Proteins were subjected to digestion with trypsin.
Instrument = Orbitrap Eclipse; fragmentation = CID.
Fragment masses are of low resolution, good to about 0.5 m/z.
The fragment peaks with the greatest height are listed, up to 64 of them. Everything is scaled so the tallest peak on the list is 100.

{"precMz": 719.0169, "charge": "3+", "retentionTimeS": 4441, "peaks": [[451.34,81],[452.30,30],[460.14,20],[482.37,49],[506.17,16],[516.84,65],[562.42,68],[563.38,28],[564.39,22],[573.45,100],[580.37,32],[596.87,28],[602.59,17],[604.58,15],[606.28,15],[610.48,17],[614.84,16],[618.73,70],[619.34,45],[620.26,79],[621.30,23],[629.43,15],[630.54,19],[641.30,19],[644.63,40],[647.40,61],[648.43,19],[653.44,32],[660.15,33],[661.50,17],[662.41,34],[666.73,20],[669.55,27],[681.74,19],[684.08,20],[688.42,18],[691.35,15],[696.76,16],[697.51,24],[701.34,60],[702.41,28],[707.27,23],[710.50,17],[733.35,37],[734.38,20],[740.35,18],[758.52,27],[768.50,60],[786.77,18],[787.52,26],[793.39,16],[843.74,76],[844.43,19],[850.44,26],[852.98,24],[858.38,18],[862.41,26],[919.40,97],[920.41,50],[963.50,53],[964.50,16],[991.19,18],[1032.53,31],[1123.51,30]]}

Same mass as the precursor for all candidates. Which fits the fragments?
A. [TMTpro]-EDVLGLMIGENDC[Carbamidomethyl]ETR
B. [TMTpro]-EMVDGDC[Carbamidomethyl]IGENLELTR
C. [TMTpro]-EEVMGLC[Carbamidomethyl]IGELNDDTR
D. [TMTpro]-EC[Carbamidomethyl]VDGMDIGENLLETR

Answer: C, [TMTpro]-EEVMGLC[Carbamidomethyl]IGELNDDTR.

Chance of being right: 0.99
Peak assignments: 506.17 -> y4+, 620.26 -> y5+, 733.35 -> y6+, 862.41 -> y7+, 919.40 -> y8+, 460.14 -> y8++, 1032.53 -> y9+, 516.84 -> y9++, 596.87 -> y10++, 653.44 -> y11++, 681.74 -> y12++, 662.41 -> b3+, 793.39 -> b4+, 850.44 -> b5+, 963.50 -> b6+, 1123.51 -> b7+, 618.73 -> b8++, 647.40 -> b9++, 768.50 -> b11++, 991.19 -> b15++, 621.30 -> y5+ isotope, 734.38 -> y6+ isotope, 920.41 -> y8+ isotope, 964.50 -> b6+ isotope